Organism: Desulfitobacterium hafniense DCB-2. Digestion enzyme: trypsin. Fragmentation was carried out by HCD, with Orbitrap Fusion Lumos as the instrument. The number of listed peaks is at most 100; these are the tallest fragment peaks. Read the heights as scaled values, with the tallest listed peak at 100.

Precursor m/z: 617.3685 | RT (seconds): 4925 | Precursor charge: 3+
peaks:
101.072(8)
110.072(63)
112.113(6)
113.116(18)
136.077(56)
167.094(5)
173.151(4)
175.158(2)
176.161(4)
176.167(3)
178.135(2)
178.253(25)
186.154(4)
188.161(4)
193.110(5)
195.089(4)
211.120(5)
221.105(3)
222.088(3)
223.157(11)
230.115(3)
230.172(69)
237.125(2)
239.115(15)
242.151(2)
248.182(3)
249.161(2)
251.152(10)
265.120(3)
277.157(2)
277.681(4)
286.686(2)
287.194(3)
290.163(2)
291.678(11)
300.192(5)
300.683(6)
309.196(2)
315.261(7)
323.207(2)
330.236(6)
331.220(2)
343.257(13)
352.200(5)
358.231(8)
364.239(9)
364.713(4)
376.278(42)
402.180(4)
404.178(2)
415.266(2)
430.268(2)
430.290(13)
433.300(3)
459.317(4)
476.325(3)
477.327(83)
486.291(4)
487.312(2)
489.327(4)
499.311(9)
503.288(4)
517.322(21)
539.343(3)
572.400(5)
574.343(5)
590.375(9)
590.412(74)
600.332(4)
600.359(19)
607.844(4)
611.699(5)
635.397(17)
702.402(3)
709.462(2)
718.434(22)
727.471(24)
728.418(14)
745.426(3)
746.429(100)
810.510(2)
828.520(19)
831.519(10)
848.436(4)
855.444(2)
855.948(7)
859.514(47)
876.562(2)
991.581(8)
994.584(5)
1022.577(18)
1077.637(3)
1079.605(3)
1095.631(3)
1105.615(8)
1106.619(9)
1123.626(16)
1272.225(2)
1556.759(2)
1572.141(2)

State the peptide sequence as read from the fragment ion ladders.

A precursor at m/z 617.3685 with charge 3+ means a neutral mass of 1849.084 Da.

We read the y series from the C-terminus, starting from water plus a proton (19.018):
y1 376.278: +357.260 = K(+229.16)
y2 477.327: +101.049 = T
y3 590.412: +113.085 = L/I
y4 727.471: +137.059 = H
y5 828.520: +101.049 = T
y6 991.581: +163.061 = Y
Delta mass, final y ion to intact peptide (MH+): 858.51 = a gap, not read here

b fragments, read from the N-terminus, starting with one proton (1.007):
b1 343.257: +342.250 = L/I with the terminal +229.16
b2 430.290: +87.033 = S
b3 517.322: +87.032 = S
b5 746.429: +229.107 = a gap (could be Q + T, in either order)
b6 859.514: +113.085 = L/I
b7 1022.577: +163.063 = Y
b8 1123.626: +101.049 = T

Combined: [TMT6plex]-LSS(229.107 Da)LYTHLTK[TMT6plex]. These steps give only the mass of each gap. L = Leu or Ile.

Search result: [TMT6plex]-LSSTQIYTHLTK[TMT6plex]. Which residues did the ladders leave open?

- TQ: calculated 229.106, observed 229.107
Peptide mass: 1849.071 Da (calculated).

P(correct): 99%
Fragment assignments:
376.28 → y1
477.33 → y2
590.41 → y3
727.47 → y4
364.24 → y4^2
828.52 → y5
991.58 → y6
503.29 → y11^3
343.26 → b1
430.29 → b2
517.32 → b3
746.43 → b5
859.51 → b6
1022.58 → b7
1123.63 → b8
459.32 → y2-18
572.40 → y3-18
287.19 → y3-17^2
709.46 → y4-18
810.51 → y5-18
745.43 → y11-18^2
499.31 → b3-18
600.36 → b4-18
728.42 → b5-18
1105.62 → b8-18
315.26 → a1
489.33 → a3
718.43 → a5
831.52 → a6
994.58 → a7
1095.63 → a8
611.70 → parent-17^3
211.12 → int. TH-28
221.11 → int. TH-18
223.16 → int. HL-28
230.12 → int. TQ
237.13 → int. YT-28
239.12 → int. TH
242.15 → int. QI
249.16 → int. IY-28
251.15 → int. HL
265.12 → int. YT
277.16 → int. IY
352.20 → int. THL
402.18 → int. YTH
404.18 → int. SSTQ
101.07 → imm Q
110.07 → imm H
136.08 → imm Y
230.17 → cleaved tag
1106.62 → b8-18 13C